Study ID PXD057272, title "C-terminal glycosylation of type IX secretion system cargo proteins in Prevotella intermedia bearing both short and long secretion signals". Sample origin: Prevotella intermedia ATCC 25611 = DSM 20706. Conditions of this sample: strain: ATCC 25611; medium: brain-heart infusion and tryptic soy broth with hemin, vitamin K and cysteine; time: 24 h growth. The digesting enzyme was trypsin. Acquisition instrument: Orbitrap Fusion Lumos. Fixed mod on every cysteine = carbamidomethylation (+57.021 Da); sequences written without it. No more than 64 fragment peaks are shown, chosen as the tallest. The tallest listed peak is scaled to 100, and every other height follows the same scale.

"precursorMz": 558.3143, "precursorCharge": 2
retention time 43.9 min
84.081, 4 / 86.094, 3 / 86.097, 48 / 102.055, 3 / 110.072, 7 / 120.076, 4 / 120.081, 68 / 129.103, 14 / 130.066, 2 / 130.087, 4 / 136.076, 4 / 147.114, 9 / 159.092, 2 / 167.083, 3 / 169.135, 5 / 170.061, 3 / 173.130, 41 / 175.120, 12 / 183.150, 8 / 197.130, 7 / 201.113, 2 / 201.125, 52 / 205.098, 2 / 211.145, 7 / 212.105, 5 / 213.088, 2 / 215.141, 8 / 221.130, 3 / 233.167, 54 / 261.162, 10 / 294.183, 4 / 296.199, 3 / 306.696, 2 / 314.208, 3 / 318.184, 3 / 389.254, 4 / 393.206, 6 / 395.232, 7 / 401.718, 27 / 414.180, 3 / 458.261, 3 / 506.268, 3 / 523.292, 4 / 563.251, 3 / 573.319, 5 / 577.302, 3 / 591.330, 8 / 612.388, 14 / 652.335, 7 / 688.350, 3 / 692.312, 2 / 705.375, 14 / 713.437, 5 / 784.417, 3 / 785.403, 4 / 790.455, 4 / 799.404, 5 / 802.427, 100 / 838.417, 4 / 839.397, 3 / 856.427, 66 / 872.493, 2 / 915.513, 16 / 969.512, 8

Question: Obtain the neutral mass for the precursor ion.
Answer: From (m/z − 1.00728) × 2 we get 1114.614 Da.

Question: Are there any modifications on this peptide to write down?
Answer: Yes, the peptide bears oxidation on W6.

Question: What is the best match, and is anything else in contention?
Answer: SLLPNW[Oxidation]TIR 90%

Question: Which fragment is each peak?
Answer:
86.097 imm L/I
159.092 imm W
173.130 a2
175.120 y1
183.150 internal LP-CO
197.130 internal TI-H2O
201.125 b2
211.145 internal LP
212.105 internal PN
215.141 internal TI
296.199 b3-H2O
314.208 b3
389.254 y3
393.206 y6-NH3^2
401.718 y6^2
414.180 internal PNW[Oxidation]
458.261 y7^2
573.319 y4-H2O
591.330 y4
688.350 y5-NH3
705.375 y5
784.417 y6-H2O
785.403 y6-NH3
802.427 y6
915.513 y7

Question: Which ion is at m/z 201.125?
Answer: The signal at m/z 201.125 corresponds to b2, namely the first 2 residues (SL), charge 1+.

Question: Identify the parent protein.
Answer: Cell surface protein SprA (sprA, A0A2D3L602), residues 2275 to 2283 (other genes whose proteins hold it: 2).

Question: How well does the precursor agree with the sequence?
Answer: Using the theoretical m/z of 558.3140, one obtains an error of +0.5 ppm.

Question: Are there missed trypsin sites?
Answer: The peptide contains none.